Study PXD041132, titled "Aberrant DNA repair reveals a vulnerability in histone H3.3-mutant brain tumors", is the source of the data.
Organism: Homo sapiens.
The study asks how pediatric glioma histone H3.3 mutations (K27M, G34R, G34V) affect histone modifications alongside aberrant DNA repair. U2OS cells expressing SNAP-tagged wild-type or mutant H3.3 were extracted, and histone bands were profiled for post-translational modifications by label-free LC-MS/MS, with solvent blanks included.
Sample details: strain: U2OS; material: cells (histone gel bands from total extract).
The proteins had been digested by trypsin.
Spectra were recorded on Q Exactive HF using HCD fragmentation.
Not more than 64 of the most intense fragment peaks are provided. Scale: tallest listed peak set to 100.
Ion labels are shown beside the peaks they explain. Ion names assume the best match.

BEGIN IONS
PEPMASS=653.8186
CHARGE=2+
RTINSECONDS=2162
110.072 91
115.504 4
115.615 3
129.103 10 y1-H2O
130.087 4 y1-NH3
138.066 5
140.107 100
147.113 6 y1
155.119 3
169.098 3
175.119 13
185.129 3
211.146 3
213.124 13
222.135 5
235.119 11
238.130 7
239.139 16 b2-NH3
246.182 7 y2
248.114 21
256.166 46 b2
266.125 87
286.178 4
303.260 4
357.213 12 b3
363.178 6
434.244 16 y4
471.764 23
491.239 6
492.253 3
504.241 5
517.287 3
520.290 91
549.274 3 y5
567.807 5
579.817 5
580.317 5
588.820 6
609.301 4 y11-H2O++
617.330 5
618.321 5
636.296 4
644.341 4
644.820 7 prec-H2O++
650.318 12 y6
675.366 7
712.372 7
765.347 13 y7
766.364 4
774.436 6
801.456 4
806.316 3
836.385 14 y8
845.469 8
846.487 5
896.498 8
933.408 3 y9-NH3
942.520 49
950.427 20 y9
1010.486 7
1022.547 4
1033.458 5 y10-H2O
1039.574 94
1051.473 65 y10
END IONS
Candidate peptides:
#1 AK[+56.0262]TNADTDGMVK, 0.90
Modified residues: propionylation on K2
Share of listed intensity explained: 26%
Bonds covered: 9 of 11
Species: Homo sapiens
Residues whose order the peaks leave open: A1-K2, G9-M10